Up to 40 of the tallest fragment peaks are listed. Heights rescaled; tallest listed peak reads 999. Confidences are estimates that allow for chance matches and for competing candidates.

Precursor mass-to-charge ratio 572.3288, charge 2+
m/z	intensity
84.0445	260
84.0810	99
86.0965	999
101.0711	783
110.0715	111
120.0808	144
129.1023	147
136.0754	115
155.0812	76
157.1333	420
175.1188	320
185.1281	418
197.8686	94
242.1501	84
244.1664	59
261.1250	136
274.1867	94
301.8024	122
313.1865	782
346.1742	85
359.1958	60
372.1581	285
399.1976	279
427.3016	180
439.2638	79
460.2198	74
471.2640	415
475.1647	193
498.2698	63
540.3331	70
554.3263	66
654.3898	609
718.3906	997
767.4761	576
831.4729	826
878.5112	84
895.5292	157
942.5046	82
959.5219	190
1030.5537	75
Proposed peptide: LAQIM[Oxidation]PSLVR - probable
Chemical formula: C50H90N14O14S
Theoretical neutral mass: 1142.6482 Da
Matched intensity: 76%
Bonds covered: 5 of 9
Species: Sordaria macrospora
Stretches of unproven order: L1-A2, M5-L8
Annotated peaks:
| m/z | ion |
|---|---|
| 84.0445 | imm Q-NH3 |
| 86.0965 | imm L/I |
| 101.0711 | imm Q |
| 157.1333 | a2 |
| 175.1188 | y1 |
| 185.1281 | b2 |
| 242.1501 | int. QI |
| 261.1250 | int. IM[Oxidation] |
| 274.1867 | y2 |
| 313.1865 | b3 |
| 460.2198 | int. AQIM[Oxidation] |
| 471.2640 | y8-H2O++ |
| 540.3331 | precursor-CH4SO++ |
| 554.3263 | y5-NH3 |
| 654.3898 | y6-CH4SO |
| 718.3906 | y6 |
| 767.4761 | y7-CH4SO |
| 831.4729 | y7 |
| 895.5292 | y8-CH4SO |
| 942.5046 | y8-NH3 |

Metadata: Sample species: Sordaria macrospora. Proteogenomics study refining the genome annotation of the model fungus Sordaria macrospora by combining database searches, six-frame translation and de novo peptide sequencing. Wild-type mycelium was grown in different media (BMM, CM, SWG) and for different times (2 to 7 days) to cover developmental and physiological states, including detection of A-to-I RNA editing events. Sample conditions: strain: R19027 (wild type); genotype: wild type; genome: PRJNA391581; material: mycelium; time: 7 days; medium: BMM liquid medium; method: trypsin digestion, pH 8. enzyme=trypsin.